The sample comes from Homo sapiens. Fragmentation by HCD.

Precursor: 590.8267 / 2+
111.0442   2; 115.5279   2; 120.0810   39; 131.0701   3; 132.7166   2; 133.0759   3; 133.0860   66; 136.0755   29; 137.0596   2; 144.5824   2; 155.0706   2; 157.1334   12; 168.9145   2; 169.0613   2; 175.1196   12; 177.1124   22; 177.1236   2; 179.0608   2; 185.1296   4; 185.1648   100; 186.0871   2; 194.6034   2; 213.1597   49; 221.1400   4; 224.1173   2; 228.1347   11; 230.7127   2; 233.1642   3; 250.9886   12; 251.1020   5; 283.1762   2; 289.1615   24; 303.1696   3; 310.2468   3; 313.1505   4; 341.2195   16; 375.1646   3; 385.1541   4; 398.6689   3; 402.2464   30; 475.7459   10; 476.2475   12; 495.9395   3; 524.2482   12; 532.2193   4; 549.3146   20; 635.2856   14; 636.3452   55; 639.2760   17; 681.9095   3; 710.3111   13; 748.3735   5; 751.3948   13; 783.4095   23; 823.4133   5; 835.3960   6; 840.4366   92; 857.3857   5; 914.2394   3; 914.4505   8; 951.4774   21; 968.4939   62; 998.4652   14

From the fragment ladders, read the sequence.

The precursor's neutral mass is 1179.639 Da, given m/z 590.8267 and charge 2+.

The y series is read from the C-terminus and starts from water plus a proton (19.018):
y1 175.1196: +156.1018 = R
y2 289.1615: +114.0419 = N
y3 402.2464: +113.0849 = L/I
y4 549.3146: +147.0682 = F
y5 636.3452: +87.0306 = S
y6 783.4095: +147.0643 = F
y7 840.4366: +57.0271 = G
y8 968.4939: +128.0573 = Q
Whole peptide (MH+) minus the last y ion: 212.15 = perhaps L/I + V (order unknown)

b series, read from the N-terminus, beginning at a proton (1.007):
b2 213.1597: +212.1524 = perhaps L/I + V (order unknown)
b3 341.2195: +128.0598 = Q

Putting the steps together: <212.1524>QGFSFLNR. This is not a full sequence. Mass does not tell L from I, so L stands for either.

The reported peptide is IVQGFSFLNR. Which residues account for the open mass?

- IV: calculated 212.152, observed 212.1524
Whole peptide: calculated 1179.640 Da, measured 1179.639.

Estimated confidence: 0.99
Interpreted peaks: 185.1648 [a2], 840.4366 [y7], 968.4939 [y8], 636.3452 [y5], 213.1597 [b2], 120.0810 [immonium F], 402.2464 [y3], 289.1615 [y2], 783.4095 [y6], 951.4774 [y8-NH3], 549.3146 [y4], 341.2195 [b3], 476.2475 [y8-H2O++ M+1], 175.1196 [y1], 228.1347 [int(VQ)], 475.7459 [y8-H2O++], 823.4133 [y7-NH3], 186.0871 [int(QG)]